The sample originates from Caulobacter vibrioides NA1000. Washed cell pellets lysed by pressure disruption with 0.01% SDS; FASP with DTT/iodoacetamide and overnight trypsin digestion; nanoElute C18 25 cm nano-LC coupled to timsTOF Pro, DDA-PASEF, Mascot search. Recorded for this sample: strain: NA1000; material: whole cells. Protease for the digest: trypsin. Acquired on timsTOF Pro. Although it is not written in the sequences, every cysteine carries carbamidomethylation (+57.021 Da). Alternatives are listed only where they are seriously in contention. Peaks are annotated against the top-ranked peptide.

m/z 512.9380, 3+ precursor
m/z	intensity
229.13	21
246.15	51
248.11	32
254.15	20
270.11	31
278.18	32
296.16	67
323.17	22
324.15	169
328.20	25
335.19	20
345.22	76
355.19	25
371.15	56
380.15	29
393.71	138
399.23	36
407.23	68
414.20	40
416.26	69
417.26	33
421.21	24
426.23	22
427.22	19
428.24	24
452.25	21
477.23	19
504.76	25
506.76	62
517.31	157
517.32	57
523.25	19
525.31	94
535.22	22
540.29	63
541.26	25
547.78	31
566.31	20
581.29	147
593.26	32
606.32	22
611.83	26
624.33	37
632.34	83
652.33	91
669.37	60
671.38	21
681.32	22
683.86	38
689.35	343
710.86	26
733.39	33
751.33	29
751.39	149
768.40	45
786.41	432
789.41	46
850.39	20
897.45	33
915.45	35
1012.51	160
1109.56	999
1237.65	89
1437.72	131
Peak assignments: y(2) +AR (246.15) | y(3) +V (345.22) | y(4) +A (416.26) | y(5) +T (517.31) | y(6) +D (632.34) | y(7) +G (689.35) | y(8) +P (786.41) | y(8) 2+ (393.71) | y(9) +E (915.45) | y(10) +P (1012.51) | y(10) 2+ (506.76) | y(11) +P (1109.56) | y(12) +K (1237.65) | y(13) 2+ +E (683.86) | y(14) +A (1437.72) | b(5) (525.31) | b(7) +PE (751.39) | y(3)-NH3 (328.20) | y(4)-NH3 (399.23) | y(8)-H2O (768.40) | y(9)-H2O (897.45) | y(14)-NH3 2+ (710.86) | b(5)-H2O 2+ (254.15) | b(7)-H2O (733.39) | internal PGD (270.11) | internal PPE (324.15) | internal EKP (355.19) | internal PGDT (371.15) | internal PPEP (421.21) | internal AEKP (426.23) | internal EKPP (452.25) | internal PGDTAV (541.26)
Hits: {"VAEKPPEPGDTAVAR": "99%"}
PTMs: none; Molecular formula: C66H109N19O23; Error: -1.4 ppm; Intensity explained: 75%; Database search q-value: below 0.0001; Protein: Parvulin-like PPIase (CCNA_03163, A0A0H3CAX1); Protein's organism: Caulobacter vibrioides; Order not fixed by the main ion series: A14-R15